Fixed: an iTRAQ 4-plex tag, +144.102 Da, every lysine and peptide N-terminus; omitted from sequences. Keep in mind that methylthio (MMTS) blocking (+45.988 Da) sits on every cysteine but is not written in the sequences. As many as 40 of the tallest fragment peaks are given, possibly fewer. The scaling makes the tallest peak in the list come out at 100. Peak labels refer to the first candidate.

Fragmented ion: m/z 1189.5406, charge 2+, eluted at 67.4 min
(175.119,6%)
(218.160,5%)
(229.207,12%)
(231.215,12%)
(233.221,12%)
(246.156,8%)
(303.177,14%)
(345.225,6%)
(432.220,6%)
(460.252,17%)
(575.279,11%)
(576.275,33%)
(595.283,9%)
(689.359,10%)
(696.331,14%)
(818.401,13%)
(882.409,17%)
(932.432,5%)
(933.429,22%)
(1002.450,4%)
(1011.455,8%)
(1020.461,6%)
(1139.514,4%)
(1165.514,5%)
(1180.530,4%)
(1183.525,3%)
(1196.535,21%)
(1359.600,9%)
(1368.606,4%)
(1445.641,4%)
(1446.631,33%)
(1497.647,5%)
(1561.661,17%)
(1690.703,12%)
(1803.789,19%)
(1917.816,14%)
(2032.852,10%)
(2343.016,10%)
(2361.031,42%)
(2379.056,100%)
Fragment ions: y1 (175.12); a1 (218.16); b1 (246.16); y2 (303.18); b2 (345.23); y3 (432.22); y4 (595.28); y5 (696.33); y6 (882.41); y7 (1011.46); y8 (1139.51); parent-NH3++ (1180.53); y9 (1196.54); y10 (1359.60); y11 (1446.63); y12 (1561.66); y13 (1690.70); y14 (1803.79); y16 (2032.85)
Ranked matches:
  TVNDLEDSYGQQ[Deamidated]WTYEQR via the M+1 peak - uncertain
  TVN[Deamidated]DLEDSYGQQWTYEQR via the M+1 peak - outside chance
Source protein: Sodium/potassium-transporting ATPase subunit alpha-3 (Atp1a3, Q6PIC6)
Position in protein: 884-901
Organism: Mus musculus

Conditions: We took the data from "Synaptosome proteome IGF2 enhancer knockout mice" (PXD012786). Sample organism: Mus musculus. The sample: strain: 129S1 background; material: striatal synaptosomes; itraq channels: wild type and Igf2 enhancer knockout striatum pools. The digesting enzyme was trypsin. Note that the instrument was Q Exactive.